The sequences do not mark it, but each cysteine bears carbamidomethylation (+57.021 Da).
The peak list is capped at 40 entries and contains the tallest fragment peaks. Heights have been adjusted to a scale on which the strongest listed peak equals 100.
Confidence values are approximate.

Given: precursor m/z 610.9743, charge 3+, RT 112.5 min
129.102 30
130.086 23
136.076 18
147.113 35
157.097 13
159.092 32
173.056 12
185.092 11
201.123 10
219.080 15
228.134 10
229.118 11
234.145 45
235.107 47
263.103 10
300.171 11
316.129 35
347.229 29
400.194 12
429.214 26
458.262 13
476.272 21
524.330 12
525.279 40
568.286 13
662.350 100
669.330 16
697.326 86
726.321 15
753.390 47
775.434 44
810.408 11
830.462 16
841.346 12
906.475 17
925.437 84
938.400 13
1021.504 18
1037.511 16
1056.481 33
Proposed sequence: GDARPAEIDMIWELSK
Confidence: 99%
Precursor mass error: +1.6 ppm
From protein: NADH dehydrogenase [ubiquinone] flavoprotein 1, mitochondrial (ndufv1, A0A8C4F925)
Position in protein: 413-428
Protein's organism: Dicentrarchus labrax
Order not fixed by the main ion series: G1-D2, A3-R4, P5-A6
Assigned peaks:
y1-H2O 129.102
y1-NH3 130.086
y1 147.113
W immonium 159.092
b2 173.056
int(LS) 201.123
int(ID) 229.118
y2 234.145
int(IW) 300.171
int(WE) 316.129
y3 347.229
b4 400.194
int(IWE) 429.214
y4-H2O 458.262
y4 476.272
b6 568.286
y5 662.350
a7 669.330
b7 697.326
y6 775.434
b8 810.408
y7 906.475
b9 925.437
y8 1021.504
b10 1056.481

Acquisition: Sample origin: Dicentrarchus labrax. Recorded for this sample: material: liver; time: 85 days of feeding. Protease: trypsin. Acquisition was done on Q Exactive.